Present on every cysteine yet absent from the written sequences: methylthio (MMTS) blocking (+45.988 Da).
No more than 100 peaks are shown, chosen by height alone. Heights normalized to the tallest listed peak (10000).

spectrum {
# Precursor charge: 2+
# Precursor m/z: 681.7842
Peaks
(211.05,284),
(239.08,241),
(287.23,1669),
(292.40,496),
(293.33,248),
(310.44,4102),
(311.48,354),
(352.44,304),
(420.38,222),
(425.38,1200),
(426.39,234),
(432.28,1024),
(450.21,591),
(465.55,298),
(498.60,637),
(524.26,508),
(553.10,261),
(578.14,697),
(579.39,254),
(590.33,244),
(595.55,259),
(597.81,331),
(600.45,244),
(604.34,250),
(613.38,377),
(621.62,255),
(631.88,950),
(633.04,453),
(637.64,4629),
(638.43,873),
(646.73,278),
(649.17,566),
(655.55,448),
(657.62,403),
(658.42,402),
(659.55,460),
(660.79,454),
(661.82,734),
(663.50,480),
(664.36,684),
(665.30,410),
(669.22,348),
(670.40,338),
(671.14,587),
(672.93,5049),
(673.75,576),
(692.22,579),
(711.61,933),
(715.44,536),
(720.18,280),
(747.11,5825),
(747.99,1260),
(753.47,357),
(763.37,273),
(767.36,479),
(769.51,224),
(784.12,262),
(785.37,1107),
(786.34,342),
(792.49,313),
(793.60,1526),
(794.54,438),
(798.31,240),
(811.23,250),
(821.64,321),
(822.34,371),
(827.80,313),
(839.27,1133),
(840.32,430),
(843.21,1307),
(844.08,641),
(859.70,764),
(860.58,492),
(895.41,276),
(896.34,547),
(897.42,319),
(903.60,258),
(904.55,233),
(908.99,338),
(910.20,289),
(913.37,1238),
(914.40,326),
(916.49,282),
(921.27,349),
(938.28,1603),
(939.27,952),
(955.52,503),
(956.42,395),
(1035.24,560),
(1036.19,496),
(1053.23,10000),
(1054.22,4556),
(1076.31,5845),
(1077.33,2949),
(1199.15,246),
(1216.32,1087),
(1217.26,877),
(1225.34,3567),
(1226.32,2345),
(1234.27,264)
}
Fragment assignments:
- y2, 310.44
- y3, 425.38
- y4, 524.26
- y6, 785.37
- y7, 913.37
- y8, 1076.31
- y9, 1225.34
- b2, 287.23
- b4, 578.14
- b5, 692.22
- b6, 839.27
- b7, 938.28
- b8, 1053.23
- b9, 1216.32
- y6-H2O, 767.36
- y7-H2O, 895.41
- y7-NH3, 896.34
- b3-H2O, 432.28
- b7-NH3, 921.27
- b8-H2O, 1035.24
- prec-H2O++, 672.93
- y3 iso1, 426.39
- y6 iso1, 786.34
- b6 iso1, 840.32
- y7-NH3 iso1, 897.42
- y7 iso1, 914.40
- b7 iso1, 939.27
- b8 iso1, 1054.22
- y8 iso1, 1077.33
- b9 iso1, 1217.26
- y9 iso1, 1226.32
Candidate peptides:
1) HCYQNFVDYK, probability 0.99
Mods: only the fixed ones
Molecular formula: C61H83N15O17S2
Precursor error: +0.4 ppm
From protein: Cytochrome c oxidase subunit (BEMITA_LOCUS4283, A0A9P0A614)
Protein's organism: Bemisia tabaci

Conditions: The sample is from Bemisia tabaci. Adults ground in liquid nitrogen, TCA-acetone precipitation, urea solubilisation, DTT reduction, MMTS blocking, trypsin digestion, SPE desalting; nanoLC C18 on LTQ Orbitrap Velos, top-10 DDA, triplicate injections with blanks. Experimental condition: material: whole adult insects; medium: cotton seedlings. Proteolytic enzyme: trypsin. Tandem mass spectra were obtained on LTQ Orbitrap Velos. Fragments were measured at unit resolution, so match them within 0.5 m/z.